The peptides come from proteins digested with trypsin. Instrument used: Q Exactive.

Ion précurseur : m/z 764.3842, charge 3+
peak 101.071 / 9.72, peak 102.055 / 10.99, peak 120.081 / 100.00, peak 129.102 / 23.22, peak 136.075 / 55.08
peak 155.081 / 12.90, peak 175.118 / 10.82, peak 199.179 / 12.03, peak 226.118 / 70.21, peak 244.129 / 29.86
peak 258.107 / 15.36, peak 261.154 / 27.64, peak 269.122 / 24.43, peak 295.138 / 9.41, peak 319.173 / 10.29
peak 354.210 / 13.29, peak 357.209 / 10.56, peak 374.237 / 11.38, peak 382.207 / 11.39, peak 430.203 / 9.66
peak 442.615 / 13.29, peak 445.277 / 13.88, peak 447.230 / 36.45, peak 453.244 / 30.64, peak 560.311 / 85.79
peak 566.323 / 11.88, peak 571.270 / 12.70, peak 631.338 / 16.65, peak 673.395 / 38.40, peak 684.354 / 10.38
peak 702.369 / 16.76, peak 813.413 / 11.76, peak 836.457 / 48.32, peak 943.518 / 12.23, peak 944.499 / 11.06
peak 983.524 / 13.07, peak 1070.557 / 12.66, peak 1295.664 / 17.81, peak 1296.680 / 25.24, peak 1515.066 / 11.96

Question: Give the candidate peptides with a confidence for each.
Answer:
* GSVIFSEFEPGASFYLIQSGR (99%)

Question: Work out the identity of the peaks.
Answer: 101.071 (Imm-Q), 102.055 (Imm-E), 120.081 (Imm-F), 136.075 (Imm-Y), 155.081 (internal PG), 175.118 (y1), 226.118 (b3-H2O), 244.129 (b3), 319.173 (y3), 357.209 (b4), 430.203 (y4-NH3), 447.230 (y4), 560.311 (y5), 673.395 (y6), 836.457 (y7), 983.524 (y8), 1070.557 (y9), 1295.664 (y12)

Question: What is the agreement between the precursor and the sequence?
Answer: Calc. m/z 764.3829, error +1.6 ppm.